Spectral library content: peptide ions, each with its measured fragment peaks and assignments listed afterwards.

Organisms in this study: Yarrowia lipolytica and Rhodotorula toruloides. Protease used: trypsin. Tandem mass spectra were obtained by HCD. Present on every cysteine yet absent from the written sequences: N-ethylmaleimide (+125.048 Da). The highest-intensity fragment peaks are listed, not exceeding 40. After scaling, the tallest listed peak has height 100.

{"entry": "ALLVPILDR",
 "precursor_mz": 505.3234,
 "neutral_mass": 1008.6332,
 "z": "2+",
 "data": [[120.08,3.4],[129.10,1.3],[136.07,1.6],[147.11,2.4],[157.13,15.2,"a2"],[159.09,1.2],[175.12,5.3,"y1"],[178.33,1.4],[182.08,1.9],[183.15,1.5],[185.11,1.1],[185.13,20.8,"b2"],[185.16,4.1,"int. LV-CO"],[213.16,2.2,"int. LV"],[227.18,1.3,"int. LL"],[235.11,1.7],[253.19,5.4],[262.14,4.7],[263.14,1.4],[291.13,1.4],[298.21,40.9,"b3"],[307.19,18.9,"y5++"],[341.11,1.5],[356.72,2.4,"y6++"],[359.12,1.1],[369.29,6.1,"a4"],[376.18,2.0],[390.20,1.1],[397.28,6.4,"b4"],[403.23,1.2,"y3"],[434.16,1.4],[470.19,1.7],[487.21,23.5],[488.20,2.4],[516.32,1.0,"y4"],[595.36,1.3,"y5-H2O"],[596.34,1.6,"y5-NH3"],[613.37,100.0,"y5"],[712.43,16.6,"y6"],[825.52,24.2,"y7"]]}
Confidence in the match: confident

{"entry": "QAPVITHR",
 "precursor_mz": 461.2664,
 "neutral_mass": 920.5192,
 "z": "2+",
 "data": [[110.07,8.9,"Imm-H"],[120.08,12.4],[129.10,5.5],[136.07,6.2],[147.11,4.8],[148.22,17.7],[148.24,5.2],[154.10,14.4],[155.08,11.8],[169.13,16.2,"int. PV-CO"],[172.11,17.6,"a2"],[175.12,11.6,"y1"],[177.10,3.9],[178.32,7.5],[182.09,18.8,"b2-H2O"],[183.08,6.5,"b2-NH3"],[197.13,6.8,"int. PV"],[200.10,10.4,"b2"],[201.12,4.8],[217.13,4.5],[280.13,6.1,"b3-NH3"],[312.18,8.8,"y2"],[322.81,4.4],[351.20,5.8],[361.72,53.1,"y6++"],[379.20,5.6,"b4-NH3"],[397.23,4.5],[399.81,7.7],[400.82,8.6],[401.82,4.8],[402.21,4.1],[413.22,19.2,"y3"],[444.21,5.2],[452.26,44.4,"p-H2O++"],[452.75,28.2,"p-NH3++"],[526.31,34.4,"y4"],[625.38,9.5,"y5"],[721.37,3.9],[722.43,100.0,"y6"],[735.35,6.0]]}
Confidence in the match: confident

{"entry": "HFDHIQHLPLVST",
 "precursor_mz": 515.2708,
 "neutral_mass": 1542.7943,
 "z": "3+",
 "data": [[110.07,17.8,"Imm-H"],[120.06,21.5,"y1"],[129.10,5.8],[147.11,6.9],[171.07,21.9],[183.15,16.2,"int. LP-CO"],[189.09,27.7,"y2-H2O"],[199.18,12.9],[207.10,28.6,"y2"],[211.14,14.9,"int. LP"],[227.17,8.3],[285.13,6.2,"b2"],[310.21,8.4,"int. PLV"],[375.86,11.8],[389.68,6.1,"b6++"],[404.22,5.8],[413.55,8.3],[444.21,23.6],[458.21,47.8,"b7++"],[465.27,9.6],[472.28,10.6],[483.21,10.8],[500.76,20.6],[503.26,7.3],[506.71,7.2],[509.22,7.5],[563.28,35.5,"b9++"],[605.82,23.5],[619.82,100.0,"b10++"],[650.30,6.3,"b5"],[655.36,15.4],[669.36,19.4,"b11++"],[690.33,9.6],[703.87,10.1,"y12++"],[712.87,5.6,"b12++"],[778.36,14.1,"b6"],[803.41,27.5],[915.42,15.4,"b7"],[932.45,12.0],[1028.50,38.8,"b8"]]}
Confidence in the match: confident

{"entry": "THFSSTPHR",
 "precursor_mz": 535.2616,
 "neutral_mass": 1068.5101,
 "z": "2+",
 "data": [[110.07,8.9,"Imm-H"],[129.10,5.2],[167.09,6.8],[171.08,5.1,"int. ST-H2O"],[175.12,15.5,"y1"],[178.32,7.4],[189.09,7.2,"int. ST"],[195.09,14.1],[199.07,10.0],[211.12,5.8,"a2"],[214.12,5.3],[217.08,8.4],[222.09,9.3],[239.11,64.8,"b2"],[244.09,8.7],[255.64,5.4,"y4++"],[276.16,8.4],[298.14,12.1],[377.18,10.2],[386.18,15.4,"b3"],[409.23,6.0,"y3"],[412.18,9.2],[413.23,5.6],[426.72,9.5],[470.24,8.2],[484.74,25.2,"y8++"],[508.74,8.9],[510.28,93.3,"y4"],[516.75,14.0],[517.24,16.5],[525.75,47.2],[541.23,11.0],[597.31,5.7,"y5"],[639.32,17.6],[684.34,37.5,"y6"],[753.36,49.0],[764.33,5.8],[831.41,100.0,"y7"],[852.43,12.5],[950.43,5.3]]}
Confidence in the match: confident

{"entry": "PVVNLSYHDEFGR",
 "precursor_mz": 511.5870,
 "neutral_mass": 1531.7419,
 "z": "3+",
 "data": [[110.07,15.5,"Imm-H"],[120.08,11.4,"Imm-F"],[129.10,8.5],[136.07,13.7,"Imm-Y"],[147.11,7.5],[169.13,59.2,"a2"],[175.12,6.1,"y1"],[197.13,36.2,"b2"],[214.12,17.5,"int. VN"],[291.17,6.9],[313.19,7.2,"int. VVN"],[379.21,5.9,"y3"],[380.67,19.7,"y6++"],[398.19,16.1],[414.71,6.6],[462.20,8.1,"y7++"],[496.58,9.2],[505.60,17.2],[505.72,15.8,"y8++"],[507.03,12.3],[507.27,19.9],[508.25,10.3,"y4"],[562.26,15.8,"y9++"],[606.33,9.9],[610.77,7.2,"y10-NH3++"],[619.28,38.7,"y10++"],[623.28,26.4,"y5"],[624.76,9.6],[663.37,6.1],[668.82,100.0,"y11++"],[699.34,8.1],[705.40,7.0],[715.33,14.3],[718.35,27.5,"y12++"],[760.34,24.6,"y6"],[828.42,12.5],[909.44,7.8],[923.40,16.2,"y7"],[1010.43,26.2,"y8"],[1123.51,10.6,"y9"]]}
Confidence in the match: confident